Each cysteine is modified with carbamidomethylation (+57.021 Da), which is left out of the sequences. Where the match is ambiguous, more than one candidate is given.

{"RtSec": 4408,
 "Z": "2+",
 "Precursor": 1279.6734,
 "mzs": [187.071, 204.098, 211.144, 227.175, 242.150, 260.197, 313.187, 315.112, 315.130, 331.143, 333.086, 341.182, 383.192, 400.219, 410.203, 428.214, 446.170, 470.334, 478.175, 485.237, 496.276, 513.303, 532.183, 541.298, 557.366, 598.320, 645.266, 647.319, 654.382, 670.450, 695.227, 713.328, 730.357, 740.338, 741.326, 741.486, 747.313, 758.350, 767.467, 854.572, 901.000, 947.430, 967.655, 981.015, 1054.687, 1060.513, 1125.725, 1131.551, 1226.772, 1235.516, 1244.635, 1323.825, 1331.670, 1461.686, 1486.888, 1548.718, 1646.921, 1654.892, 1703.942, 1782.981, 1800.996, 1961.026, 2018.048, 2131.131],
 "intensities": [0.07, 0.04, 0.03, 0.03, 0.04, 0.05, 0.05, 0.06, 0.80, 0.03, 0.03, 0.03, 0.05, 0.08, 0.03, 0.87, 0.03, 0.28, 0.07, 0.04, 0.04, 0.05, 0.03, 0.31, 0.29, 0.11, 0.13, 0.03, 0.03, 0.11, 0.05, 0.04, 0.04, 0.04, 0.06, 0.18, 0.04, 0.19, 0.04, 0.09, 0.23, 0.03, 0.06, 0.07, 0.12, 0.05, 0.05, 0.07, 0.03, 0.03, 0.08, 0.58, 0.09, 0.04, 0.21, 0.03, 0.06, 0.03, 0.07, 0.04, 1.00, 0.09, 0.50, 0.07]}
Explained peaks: y2 260.197 | y4 470.334 | y5 557.366 | y6 670.450 | y7 741.486 | y8 854.572 | y9 967.655 | y10 1054.687 | y11 1125.725 | y12 1226.772 | y13 1323.825 | y14 1486.888 | y15 1646.921 | y16 1703.942 | y17 1800.996 | y17++ 901.000 | y18 1961.026 | y18++ 981.015 | y19 2018.048 | y20 2131.131 | b2 187.071 | b3 315.130 | b4 428.214 | b5 541.298 | b6 598.320 | b7 758.350 | b11 1235.516 | y17-H2O 1782.981 | b4-H2O 410.203 | b7-H2O 740.338 | b7-NH3 741.326 | a4 400.219 | a5 513.303 | a7 730.357 | int. PL 211.144 | int. LI 227.175 | int. QL 242.150 | int. AQL 313.187 | int. GCP 315.112 | int. IGC 331.143 | int. PGCY 478.175
Ranked matches:
1) DAQLIGCPGCYPTASLLALSPLLK	0.99
Modifications: only the fixed ones | Elemental formula: C114H188N28O34S2 | Calculated monoisotopic mass: 2557.3284 Da | Mass error: +1.5 ppm | Cleavages seen: 20 of 23 | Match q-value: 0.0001 | Order not shown by the fragments: D1-A2, P21-L22, L23-K24

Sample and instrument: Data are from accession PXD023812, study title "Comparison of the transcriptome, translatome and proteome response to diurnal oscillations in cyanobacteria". Species sampled: Synechocystis sp. PCC 6803 substr. GT-I. The sample: strain: PCC 6803 substrain GT-I; material: cells; medium: BG-11; setting: turbidostat photobioreactor, artificial day-night light regime, 7% CO2. The proteins were cleaved with trypsin. Fragment spectra were generated by HCD and measured on Q Exactive HF.